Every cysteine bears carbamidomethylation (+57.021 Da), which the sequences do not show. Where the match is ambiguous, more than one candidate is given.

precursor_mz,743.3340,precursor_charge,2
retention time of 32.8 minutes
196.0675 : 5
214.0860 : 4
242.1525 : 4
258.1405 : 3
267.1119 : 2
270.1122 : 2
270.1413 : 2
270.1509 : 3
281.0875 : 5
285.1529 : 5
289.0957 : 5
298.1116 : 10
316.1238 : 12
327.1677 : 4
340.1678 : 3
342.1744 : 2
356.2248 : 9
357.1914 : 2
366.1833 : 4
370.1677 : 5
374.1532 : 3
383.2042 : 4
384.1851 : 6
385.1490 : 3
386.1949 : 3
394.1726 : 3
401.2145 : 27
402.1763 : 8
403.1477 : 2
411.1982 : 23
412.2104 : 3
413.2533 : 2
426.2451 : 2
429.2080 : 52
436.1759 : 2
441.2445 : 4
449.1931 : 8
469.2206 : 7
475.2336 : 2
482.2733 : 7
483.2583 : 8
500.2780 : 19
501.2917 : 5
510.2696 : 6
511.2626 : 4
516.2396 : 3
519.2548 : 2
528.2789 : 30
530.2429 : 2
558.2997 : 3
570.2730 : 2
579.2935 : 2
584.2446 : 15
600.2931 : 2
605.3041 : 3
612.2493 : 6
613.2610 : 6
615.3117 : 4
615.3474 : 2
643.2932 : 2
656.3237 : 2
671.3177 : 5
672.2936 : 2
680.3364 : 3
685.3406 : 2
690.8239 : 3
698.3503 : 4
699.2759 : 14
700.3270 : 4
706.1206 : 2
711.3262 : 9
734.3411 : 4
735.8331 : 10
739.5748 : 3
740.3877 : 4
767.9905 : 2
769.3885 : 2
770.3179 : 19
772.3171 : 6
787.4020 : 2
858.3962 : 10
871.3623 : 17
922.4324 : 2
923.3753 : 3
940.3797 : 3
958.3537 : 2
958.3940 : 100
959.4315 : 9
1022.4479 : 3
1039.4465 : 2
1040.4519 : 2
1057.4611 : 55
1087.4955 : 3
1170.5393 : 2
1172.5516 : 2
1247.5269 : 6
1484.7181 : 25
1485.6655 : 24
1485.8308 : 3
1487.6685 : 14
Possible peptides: {"SGGGGLVSTADDYMR": 0.99}
Modified residues: none; Formula: C60H96N18O24S; Intensity explained: 58%; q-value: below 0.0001; Source protein: Beta-lactamase family protein (CCNA_03294, A0A0H3CB89); Observed mass: 1484.653 Da
Assignments: {"internal GGGL": 285.1529, "b5-H2O": 298.1116, "b5": 316.1238, "a6": 401.2145, "internal TADD": 403.1477, "b6-H2O": 411.1982, "b6": 429.2080, "y7²⁺": 436.1759, "y3": 469.2206, "b7-H2O": 510.2696, "b7": 528.2789, "y4": 584.2446, "b8": 615.3117, "y13²⁺": 671.3177, "y14-H2O²⁺": 690.8239, "b9-H2O": 698.3503, "y5": 699.2759, "p-H2O²⁺": 734.3411, "b10-H2O": 769.3885, "y6": 770.3179, "b10": 787.4020, "y7": 871.3623, "y8-H2O": 940.3797, "y8": 958.3940, "y9-H2O": 1039.4465, "y9-NH3": 1040.4519, "y9": 1057.4611, "y10": 1170.5393, "p": 1485.6655}

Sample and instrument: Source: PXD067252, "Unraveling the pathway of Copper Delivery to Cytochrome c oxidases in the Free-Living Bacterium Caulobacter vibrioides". The sample was obtained from Caulobacter vibrioides NA1000. Conditions of this sample: strain: NA1000; material: whole cells. Protease used: trypsin. Instrument used: timsTOF Pro.